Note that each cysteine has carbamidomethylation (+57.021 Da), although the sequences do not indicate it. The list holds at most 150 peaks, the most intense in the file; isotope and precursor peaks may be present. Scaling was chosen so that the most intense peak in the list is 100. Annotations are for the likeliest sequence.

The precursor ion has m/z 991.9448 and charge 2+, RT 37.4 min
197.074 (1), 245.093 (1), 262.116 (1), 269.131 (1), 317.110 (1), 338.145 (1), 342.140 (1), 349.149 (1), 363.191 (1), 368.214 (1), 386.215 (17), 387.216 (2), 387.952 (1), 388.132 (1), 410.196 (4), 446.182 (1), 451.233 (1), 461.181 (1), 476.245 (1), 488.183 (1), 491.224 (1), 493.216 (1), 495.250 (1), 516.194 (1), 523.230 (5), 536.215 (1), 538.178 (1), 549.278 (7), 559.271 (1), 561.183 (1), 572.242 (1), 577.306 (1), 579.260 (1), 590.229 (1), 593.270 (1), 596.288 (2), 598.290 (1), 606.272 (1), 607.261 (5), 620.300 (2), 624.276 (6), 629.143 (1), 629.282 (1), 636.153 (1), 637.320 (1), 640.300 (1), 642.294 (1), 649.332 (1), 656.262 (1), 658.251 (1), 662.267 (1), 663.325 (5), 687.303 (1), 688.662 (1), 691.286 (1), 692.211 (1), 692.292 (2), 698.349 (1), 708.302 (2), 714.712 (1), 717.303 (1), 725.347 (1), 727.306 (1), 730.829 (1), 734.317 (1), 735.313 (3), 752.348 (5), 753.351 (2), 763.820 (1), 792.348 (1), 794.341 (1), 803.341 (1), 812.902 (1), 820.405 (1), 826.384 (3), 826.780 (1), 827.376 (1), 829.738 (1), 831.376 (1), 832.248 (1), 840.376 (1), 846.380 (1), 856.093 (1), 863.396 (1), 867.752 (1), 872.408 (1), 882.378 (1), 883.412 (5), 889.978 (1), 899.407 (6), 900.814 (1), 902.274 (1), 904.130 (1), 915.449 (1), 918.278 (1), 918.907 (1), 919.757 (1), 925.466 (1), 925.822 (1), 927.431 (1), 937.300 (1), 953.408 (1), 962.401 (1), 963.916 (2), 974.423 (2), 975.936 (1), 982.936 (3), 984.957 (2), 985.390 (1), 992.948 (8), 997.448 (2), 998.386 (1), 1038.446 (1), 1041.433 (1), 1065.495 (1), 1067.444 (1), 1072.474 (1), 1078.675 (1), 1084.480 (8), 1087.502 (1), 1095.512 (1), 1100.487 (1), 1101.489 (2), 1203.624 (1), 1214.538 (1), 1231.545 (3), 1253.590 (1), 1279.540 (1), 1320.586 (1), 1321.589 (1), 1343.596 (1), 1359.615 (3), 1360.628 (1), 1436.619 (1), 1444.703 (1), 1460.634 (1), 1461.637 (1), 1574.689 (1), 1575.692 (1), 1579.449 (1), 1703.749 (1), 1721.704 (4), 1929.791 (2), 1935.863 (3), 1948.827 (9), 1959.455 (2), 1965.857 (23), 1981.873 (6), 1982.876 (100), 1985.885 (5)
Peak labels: 245.093: b2-NH3+; 262.116: b2+; 349.149: internal FSN; 386.215: y3+; 387.216: y3+ isotope; 491.224: internal FNTQ; 523.230: b4+; 549.278: y4+; 606.272: b5-H2O+; 607.261: b5-NH3+; 624.276: b5+; 663.325: y5+; 730.829: y12++; 734.317: b6-H2O+; 735.313: b6-NH3+; 752.348: b6+; 753.351: b6+ isotope; 826.384: y6+; 882.378: b7-NH3+; 883.412: y7+; 899.407: b7+; 982.936: prec-H2O++; 997.448: y8+; 1067.444: y9-NH3+; 1084.480: y9+; 1100.487: b9+; 1214.538: y10-NH3+; 1231.545: y10+; 1320.586: b11+; 1321.589: b11+ isotope; 1359.615: y11+; 1360.628: y11+ isotope; 1460.634: y12+; 1461.637: y12+ isotope; 1574.689: y13+; 1575.692: y13+ isotope; 1703.749: y14-H2O+; 1982.876: prec+
ID: FNFNTQFSNGYNYPNR (0.99)
Mods: none
Chemical formula: C90H119N25O27
Theoretical neutral mass: 1981.8707 Da
Mass error: +2.2 ppm
Intensity explained: 58%
Bonds covered: 12 of 15
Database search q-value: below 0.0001
Protein match: DUF3078 domain-containing protein (SAMN05444388_101411, A0A1M5GH43)
Organism: Flavobacterium johnsoniae
Measured neutral mass: 1981.875 Da
Order not fixed by the main ion series: F1-N2, P14-R16

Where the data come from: The sample under study is from Flavobacterium johnsoniae. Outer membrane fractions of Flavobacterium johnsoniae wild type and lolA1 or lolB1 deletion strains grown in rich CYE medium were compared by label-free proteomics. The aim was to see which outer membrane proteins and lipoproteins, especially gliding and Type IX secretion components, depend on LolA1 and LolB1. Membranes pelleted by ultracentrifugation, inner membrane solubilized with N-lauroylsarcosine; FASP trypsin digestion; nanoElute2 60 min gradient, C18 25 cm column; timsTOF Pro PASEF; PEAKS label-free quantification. Cleaved with trypsin. Measurements were performed with timsTOF Pro as the instrument.